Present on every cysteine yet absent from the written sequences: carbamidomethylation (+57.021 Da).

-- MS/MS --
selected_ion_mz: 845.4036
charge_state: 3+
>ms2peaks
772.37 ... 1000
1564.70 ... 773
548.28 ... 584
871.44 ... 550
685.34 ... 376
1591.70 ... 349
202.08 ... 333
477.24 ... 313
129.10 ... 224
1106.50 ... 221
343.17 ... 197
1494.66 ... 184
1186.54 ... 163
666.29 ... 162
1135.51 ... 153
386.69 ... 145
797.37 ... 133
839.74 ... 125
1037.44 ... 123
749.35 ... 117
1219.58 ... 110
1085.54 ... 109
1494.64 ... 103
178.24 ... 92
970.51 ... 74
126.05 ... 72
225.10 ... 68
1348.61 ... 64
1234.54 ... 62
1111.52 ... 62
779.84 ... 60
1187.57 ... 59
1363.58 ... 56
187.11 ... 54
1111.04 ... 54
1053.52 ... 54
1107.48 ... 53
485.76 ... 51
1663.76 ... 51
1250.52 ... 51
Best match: SNIDYRPMELETDVVSHASGSAR - confident
Modified residues: none
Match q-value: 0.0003
Order not shown by the fragments: S1-N2, I3-R6, P7-E9, S19-R23
Labelled peaks:
477.24 y5+
548.28 y6+ +A
685.34 y7+ +H
343.17 y7++
772.37 y8+ +S
386.69 y8++
871.44 y9+ +V
970.51 y10+ +V
485.76 y10++
1085.54 y11+ +D
202.08 b2+ +SN
749.35 b6+
1106.50 b9+ +PME
1219.58 b10+ +L
1348.61 b11+ +E
1564.70 b13+ +TD
1663.76 b14+ +V
666.29 b11-NH3++
839.74 precursor-NH3+++
187.11 internal VS
225.10 internal SH

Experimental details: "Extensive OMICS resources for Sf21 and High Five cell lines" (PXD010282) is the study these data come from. Species in the dataset: Spodoptera frugiperda and Trichoplusia ni. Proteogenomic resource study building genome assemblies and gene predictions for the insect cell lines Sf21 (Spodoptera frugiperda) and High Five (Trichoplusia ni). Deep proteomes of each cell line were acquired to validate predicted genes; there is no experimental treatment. Sample details: strain: High Five; material: cells; extract: tryptic peptides, high pH reversed-phase prefractionated; method: MaxQuant Andromeda peak list, HCD FTMS. The digest was prepared with trypsin. Fragments with a clear isotope pattern were recalculated as singly charged ions.